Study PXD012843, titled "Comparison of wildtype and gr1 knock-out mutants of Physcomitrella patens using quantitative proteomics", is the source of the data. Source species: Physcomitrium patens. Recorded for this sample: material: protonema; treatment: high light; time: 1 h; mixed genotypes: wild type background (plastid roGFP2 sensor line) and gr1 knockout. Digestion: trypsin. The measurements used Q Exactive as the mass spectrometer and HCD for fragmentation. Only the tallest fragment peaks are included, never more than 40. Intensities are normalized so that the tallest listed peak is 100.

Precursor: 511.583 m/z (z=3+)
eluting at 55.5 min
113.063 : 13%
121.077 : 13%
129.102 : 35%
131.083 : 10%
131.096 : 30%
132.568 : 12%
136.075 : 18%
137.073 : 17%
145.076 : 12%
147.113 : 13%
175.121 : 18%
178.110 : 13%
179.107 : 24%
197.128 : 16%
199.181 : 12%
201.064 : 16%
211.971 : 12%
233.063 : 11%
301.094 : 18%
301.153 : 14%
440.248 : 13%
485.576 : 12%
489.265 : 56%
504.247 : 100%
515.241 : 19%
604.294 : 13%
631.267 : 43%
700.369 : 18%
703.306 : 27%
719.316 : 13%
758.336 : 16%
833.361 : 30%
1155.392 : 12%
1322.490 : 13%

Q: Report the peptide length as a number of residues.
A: It has 14 residues.

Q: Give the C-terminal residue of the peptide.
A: Lysine (K).

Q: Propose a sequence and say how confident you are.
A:
* KM(ox)DIPVNDDPSASK [0.99]

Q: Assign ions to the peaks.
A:
ion	m/z
y_1	147.113
y_5	489.265
y_6	604.294
y_7	719.316
y_8	833.361
y_10(2+)	515.241
b_4	504.247
b_5(2+)	301.153
b_6	700.369
y_1-H2O	129.102
b_4-CH4SO	440.248